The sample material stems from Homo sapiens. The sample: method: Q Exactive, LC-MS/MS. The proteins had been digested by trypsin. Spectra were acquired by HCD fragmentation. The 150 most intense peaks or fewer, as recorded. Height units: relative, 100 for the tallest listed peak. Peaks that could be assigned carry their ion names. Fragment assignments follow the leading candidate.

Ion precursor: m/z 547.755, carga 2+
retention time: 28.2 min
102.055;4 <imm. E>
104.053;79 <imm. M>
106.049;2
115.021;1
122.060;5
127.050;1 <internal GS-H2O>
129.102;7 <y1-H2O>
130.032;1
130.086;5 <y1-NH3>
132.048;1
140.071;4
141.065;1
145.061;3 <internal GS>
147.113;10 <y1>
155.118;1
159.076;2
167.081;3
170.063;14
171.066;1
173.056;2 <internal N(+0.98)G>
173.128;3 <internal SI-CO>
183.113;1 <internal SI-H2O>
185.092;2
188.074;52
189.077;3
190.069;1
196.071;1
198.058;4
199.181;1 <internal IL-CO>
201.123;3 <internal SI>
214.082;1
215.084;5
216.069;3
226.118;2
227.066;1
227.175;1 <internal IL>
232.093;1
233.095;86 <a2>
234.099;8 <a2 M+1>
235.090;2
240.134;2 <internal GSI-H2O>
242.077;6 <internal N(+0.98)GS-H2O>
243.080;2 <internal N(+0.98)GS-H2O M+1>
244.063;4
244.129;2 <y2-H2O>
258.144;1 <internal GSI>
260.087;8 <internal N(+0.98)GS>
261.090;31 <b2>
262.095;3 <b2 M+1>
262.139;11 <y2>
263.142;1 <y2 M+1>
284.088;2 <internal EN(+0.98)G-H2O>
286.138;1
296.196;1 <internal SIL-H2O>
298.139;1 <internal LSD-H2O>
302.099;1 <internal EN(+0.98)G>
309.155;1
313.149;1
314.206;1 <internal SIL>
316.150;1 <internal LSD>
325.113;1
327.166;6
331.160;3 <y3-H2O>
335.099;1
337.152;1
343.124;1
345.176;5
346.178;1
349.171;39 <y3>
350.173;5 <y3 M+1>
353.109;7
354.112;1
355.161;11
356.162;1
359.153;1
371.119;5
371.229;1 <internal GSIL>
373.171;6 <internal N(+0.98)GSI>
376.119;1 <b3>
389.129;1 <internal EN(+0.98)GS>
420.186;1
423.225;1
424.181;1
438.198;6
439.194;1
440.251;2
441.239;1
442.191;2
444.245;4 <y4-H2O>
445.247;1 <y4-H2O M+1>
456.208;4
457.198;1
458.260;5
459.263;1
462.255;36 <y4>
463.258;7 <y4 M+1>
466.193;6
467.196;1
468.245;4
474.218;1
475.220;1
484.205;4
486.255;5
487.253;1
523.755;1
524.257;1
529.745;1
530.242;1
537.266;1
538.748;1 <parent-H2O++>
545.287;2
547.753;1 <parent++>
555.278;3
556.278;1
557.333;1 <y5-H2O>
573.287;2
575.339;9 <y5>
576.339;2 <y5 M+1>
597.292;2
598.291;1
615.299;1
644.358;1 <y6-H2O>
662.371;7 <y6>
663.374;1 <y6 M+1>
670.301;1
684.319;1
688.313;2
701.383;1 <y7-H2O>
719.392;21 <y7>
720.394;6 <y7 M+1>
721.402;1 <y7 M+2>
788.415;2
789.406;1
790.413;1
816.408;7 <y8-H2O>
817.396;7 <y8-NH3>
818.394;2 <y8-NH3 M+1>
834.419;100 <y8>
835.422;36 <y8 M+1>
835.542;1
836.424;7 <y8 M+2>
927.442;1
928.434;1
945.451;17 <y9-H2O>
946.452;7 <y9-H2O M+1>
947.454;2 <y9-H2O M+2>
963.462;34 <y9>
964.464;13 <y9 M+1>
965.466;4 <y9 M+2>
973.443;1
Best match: MEN(+0.98)GSILSDK
Posterior probability: 99%
Chemical formula: C44H75N11O19S; Explained intensity: 74%; Bond coverage: 9 of 9